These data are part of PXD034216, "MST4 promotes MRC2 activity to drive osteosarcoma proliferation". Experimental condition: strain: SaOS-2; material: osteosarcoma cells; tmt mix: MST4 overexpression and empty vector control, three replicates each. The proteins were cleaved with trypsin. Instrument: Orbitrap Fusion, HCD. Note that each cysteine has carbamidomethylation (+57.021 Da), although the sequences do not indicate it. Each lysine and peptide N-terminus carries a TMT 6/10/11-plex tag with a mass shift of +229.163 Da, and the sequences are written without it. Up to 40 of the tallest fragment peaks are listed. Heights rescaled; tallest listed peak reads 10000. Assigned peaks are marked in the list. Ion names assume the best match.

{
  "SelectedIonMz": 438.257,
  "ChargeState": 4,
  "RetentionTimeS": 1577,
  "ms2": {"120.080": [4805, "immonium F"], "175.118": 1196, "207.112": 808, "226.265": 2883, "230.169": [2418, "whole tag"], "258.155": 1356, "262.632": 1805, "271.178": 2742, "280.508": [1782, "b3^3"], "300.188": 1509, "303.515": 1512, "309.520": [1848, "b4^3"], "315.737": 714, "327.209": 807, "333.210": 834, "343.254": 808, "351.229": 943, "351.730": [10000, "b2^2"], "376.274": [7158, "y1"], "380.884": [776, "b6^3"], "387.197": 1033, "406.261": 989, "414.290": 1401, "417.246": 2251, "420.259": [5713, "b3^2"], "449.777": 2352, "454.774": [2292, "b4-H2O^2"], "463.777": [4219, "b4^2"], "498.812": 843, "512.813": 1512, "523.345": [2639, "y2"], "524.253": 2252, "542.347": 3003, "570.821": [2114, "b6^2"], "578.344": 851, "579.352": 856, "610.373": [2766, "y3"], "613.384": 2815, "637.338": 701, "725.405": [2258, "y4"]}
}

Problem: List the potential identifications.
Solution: {"KDHSVDSFK": "99%"}

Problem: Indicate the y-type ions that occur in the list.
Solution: y1, y2, y3 and y4.

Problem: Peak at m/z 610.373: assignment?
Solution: mz=610.373; ion=y3; description=the last 3 residues (SFK), charge 1+